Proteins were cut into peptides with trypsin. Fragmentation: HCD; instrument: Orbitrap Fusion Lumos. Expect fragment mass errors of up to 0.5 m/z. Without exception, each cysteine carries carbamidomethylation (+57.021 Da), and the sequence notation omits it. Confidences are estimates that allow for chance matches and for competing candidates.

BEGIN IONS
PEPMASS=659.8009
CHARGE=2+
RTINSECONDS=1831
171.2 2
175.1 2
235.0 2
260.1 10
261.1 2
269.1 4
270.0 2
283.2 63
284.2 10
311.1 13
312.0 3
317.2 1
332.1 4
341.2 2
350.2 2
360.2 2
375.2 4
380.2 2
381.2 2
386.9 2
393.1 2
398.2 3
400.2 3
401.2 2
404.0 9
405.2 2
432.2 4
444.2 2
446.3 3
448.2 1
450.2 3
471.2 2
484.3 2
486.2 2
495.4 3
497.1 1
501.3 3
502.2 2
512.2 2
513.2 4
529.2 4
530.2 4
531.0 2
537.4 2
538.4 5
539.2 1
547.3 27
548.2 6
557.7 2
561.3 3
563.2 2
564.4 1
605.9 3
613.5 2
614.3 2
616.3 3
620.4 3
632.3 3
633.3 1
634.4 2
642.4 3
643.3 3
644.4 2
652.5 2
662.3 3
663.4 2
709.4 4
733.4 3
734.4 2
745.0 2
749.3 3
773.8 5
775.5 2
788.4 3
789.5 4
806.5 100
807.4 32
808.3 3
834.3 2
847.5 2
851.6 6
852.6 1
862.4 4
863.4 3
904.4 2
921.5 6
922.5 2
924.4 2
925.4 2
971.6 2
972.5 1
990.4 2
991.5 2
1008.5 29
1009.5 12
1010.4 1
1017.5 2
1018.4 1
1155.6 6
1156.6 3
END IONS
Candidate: YFSDPGNYDIK
How sure: secure
PTMs: none
Elemental formula: C61H83N13O20
Calculated monoisotopic mass: 1317.5877 Da
Precursor mass error: -0.4 ppm
Marked peaks: {"260.1": "y2+", "283.2": "a2+", "311.1": "b2+", "375.2": "y3+", "380.2": "b3-H2O+", "398.2": "b3+", "404.0": "y7++", "495.4": "b4-H2O+", "513.2": "b4+", "538.4": "y4+", "539.2": "y4+ M+1", "634.4": "y5-H2O+", "652.5": "y5+", "709.4": "y6+", "788.4": "y7-H2O+", "789.5": "y7-NH3+", "806.5": "y7+", "807.4": "y7+ M+1", "921.5": "y8+", "922.5": "y8+ M+1", "1008.5": "y9+", "1009.5": "y9+ M+1"}